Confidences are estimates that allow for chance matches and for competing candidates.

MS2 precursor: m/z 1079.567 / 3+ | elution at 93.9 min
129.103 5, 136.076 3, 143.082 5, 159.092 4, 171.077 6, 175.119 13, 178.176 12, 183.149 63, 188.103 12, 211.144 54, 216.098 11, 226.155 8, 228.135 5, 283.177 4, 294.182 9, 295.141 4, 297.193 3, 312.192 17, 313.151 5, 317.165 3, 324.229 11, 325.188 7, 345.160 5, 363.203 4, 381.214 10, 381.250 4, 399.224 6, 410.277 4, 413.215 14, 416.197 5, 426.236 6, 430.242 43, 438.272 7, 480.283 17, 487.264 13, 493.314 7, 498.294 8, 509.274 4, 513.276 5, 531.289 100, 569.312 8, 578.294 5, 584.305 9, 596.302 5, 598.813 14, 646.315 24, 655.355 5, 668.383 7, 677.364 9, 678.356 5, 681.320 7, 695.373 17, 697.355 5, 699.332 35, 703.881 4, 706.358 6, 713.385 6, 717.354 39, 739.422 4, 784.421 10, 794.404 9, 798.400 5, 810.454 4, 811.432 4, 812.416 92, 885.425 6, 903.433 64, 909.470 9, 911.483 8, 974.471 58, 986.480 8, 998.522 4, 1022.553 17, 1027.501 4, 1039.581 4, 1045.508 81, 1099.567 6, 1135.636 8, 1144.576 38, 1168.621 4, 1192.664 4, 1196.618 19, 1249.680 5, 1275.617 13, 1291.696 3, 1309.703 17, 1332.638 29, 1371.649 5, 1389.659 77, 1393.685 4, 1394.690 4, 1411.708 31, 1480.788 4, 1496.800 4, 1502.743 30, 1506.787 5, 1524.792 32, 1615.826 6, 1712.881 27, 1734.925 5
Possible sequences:
1. NTPITSVPKTEGADIPIIGGMVAAWADTPSAR, 0.99
Modified residues: none
Chemical formula: C142H230N38O46S
Share of listed intensity explained: 72%
Bonds covered: 22 of 31
Neutral mass: 3235.679 Da
Fragment ions:
143.082  int(AA)
159.092  Imm-W
175.119  y1
183.149  int(PI-CO)
188.103  a2
211.144  int(PI)
216.098  b2
226.155  int(PK)
228.135  int(IGG)
294.182  int(TPI-H2O)
295.141  b3-H2O
312.192  int(TPI)
313.151  b3
324.229  int(IPI)
345.160  int(GGMV)
381.250  int(PIIG)
399.224  int(PITS)
413.215  y4-NH3
426.236  b4
430.242  y4
438.272  int(PIIGG)
498.294  int(PITSV)
509.274  b5-H2O
513.276  y5-H2O
531.289  y5
569.312  int(PIIGGM)
584.305  int(PKTEGA)
596.302  b6-H2O
646.315  y6
695.373  b7-H2O
697.355  b14-H2O++
706.358  b14++
713.385  b7
717.354  y7
811.432  b16++
885.425  y8-H2O
903.433  y8
974.471  y9
1022.553  b10-NH3
1027.501  y10-H2O
1039.581  b10
1045.508  y10
1144.576  y11
1168.621  b11
1275.617  y12
1332.638  y13
1371.649  y14-H2O
1389.659  y14
1394.690  b14-NH3
1411.708  b14
1496.800  a15
1502.743  y15
1506.787  b15-H2O
1524.792  b15
1615.826  y16
1712.881  y17
1734.925  b17

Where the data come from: Digestion protease: trypsin. Acquired on Orbitrap Fusion Lumos with HCD.